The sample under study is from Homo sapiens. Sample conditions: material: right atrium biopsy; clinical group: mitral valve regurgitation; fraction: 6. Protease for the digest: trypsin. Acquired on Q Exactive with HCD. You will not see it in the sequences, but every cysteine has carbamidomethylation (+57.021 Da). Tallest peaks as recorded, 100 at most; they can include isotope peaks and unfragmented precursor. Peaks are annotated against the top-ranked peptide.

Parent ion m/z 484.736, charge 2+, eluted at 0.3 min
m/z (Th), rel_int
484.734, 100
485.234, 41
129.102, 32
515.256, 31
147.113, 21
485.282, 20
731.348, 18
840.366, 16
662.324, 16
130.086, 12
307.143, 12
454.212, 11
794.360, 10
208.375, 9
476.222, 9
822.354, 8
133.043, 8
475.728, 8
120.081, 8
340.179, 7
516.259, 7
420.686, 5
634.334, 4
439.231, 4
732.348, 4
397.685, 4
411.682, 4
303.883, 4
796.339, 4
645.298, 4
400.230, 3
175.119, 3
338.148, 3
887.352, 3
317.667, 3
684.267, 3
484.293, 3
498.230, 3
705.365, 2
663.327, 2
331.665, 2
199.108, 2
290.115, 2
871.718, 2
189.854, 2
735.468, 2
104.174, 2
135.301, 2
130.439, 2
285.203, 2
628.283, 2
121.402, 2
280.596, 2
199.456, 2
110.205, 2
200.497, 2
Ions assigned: y1 +K 147.11, y2 +C 307.14, y3 +F 454.21, y5 +DD 684.27, y6 +R 840.37, y6++ 420.69, b2 +KR 285.20, b3 +D 400.23, b4 +D 515.26, b5 +F 662.32, b5++ 331.67, b6 +C 822.35, b6++ 411.68, y1-H2O 129.10, y1-NH3 130.09, y2-NH3 290.12, b4-NH3 498.23, b5-NH3 645.30, a5 634.33, a6 794.36, parent-H2O++ 475.73, parent-NH3++ 476.22, parent++ 484.73, F immonium 120.08, C(cam) immonium 133.04, parent++ M+1 485.23, b4 M+1 516.26, b5 M+1 663.33
Top candidate: KRDDFCK - almost certain, 99%
Formula: C40H65N13O13S | Intensity explained: 77% | Bond coverage: 6 of 6 | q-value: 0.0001 | Neutral mass: 967.457 Da | Order taken from the database: none